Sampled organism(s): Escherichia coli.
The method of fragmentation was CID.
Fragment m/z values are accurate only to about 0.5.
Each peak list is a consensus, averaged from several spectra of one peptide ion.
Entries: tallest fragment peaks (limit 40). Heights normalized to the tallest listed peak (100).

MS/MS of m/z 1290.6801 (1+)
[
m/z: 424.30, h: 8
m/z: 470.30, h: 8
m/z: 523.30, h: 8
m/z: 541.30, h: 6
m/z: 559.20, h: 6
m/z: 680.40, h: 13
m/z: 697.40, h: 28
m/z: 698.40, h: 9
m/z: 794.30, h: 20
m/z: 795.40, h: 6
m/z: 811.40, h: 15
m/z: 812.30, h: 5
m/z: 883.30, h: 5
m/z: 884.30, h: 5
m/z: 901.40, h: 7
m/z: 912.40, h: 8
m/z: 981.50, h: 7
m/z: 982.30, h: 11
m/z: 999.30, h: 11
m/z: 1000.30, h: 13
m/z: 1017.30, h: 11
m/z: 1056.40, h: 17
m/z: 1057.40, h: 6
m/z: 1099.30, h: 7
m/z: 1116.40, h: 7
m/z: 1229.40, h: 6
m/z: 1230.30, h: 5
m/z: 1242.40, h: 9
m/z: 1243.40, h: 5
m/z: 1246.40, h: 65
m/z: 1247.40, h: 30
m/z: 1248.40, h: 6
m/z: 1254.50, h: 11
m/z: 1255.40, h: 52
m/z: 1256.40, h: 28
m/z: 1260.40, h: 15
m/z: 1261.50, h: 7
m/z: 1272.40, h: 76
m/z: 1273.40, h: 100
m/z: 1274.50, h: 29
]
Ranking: {"AYGSTNPINVVR": "99%"}
Calculated monoisotopic mass: 1289.6728 Da
Share of listed intensity explained: 45%
Species: Escherichia coli
Annotation: 697.40 y6, 811.40 y7, 912.40 y8, 1056.40 y10, 1017.30 b10, 794.30 y7-NH3, 999.30 b10-H2O or y9, 1272.40 parent-H2O, 1273.40 parent-NH3, 698.40 y6 M+1, 795.40 y7-NH3 M+1, 812.30 y7 M+1, 1057.40 y10 M+1